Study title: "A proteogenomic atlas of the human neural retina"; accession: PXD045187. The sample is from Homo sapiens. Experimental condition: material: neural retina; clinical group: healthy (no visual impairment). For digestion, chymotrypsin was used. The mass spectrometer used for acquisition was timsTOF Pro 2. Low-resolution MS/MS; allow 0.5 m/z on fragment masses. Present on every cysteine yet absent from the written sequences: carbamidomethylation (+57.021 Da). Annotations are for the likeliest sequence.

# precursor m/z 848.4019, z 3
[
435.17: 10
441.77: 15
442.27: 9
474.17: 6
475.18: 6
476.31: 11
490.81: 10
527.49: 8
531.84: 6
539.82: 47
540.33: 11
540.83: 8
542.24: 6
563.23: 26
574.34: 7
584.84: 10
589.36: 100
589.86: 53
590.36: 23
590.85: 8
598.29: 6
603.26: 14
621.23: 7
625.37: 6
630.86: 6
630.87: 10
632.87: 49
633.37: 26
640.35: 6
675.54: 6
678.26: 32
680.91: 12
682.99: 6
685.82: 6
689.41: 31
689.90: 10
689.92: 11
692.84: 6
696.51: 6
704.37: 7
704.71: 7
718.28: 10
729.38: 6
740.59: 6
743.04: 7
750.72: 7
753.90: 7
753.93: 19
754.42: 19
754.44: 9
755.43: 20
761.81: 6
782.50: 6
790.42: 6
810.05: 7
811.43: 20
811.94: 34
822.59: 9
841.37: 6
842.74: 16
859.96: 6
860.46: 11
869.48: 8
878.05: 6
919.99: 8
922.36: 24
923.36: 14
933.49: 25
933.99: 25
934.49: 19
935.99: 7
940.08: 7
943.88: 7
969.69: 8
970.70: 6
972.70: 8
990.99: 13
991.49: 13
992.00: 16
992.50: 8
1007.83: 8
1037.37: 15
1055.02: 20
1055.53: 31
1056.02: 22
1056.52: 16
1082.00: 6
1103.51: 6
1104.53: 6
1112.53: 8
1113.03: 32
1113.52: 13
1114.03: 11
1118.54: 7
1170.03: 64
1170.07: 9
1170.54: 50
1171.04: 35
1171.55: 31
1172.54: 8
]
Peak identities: 589.36 is b_10++ | 1170.03 is b_20++ | 632.87 is b_11++ | 539.82 is b_9++ | 1113.03 is b_19++ | 678.26 is y_5 | 689.41 is b_12++ | 1055.53 is b_18++ | 563.23 is y_4 | 933.49 is b_16++ | 922.36 is y_7 | 811.43 is b_14++ | 753.93 is b_13++ | 842.74 is precursor-H2O+++ | 441.77 is b_7++ | 1037.37 is y_8 | 923.36 is y_7 iso1 | 990.99 is b_17++ | 476.31 is b_4 | 435.17 is y_3 | 859.96 is b_15++
Assignment: KSFIKDYPVVSIEDPFDQDDW (very strong)
Mods: none
Calculated monoisotopic mass: 2542.1904 Da
Mass error: -2.6 ppm
Matched intensity: 40%
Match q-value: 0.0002
Neutral mass: 2542.184 Da
Stretches of unproven order: K1-I4, K5-Y7, P8-V9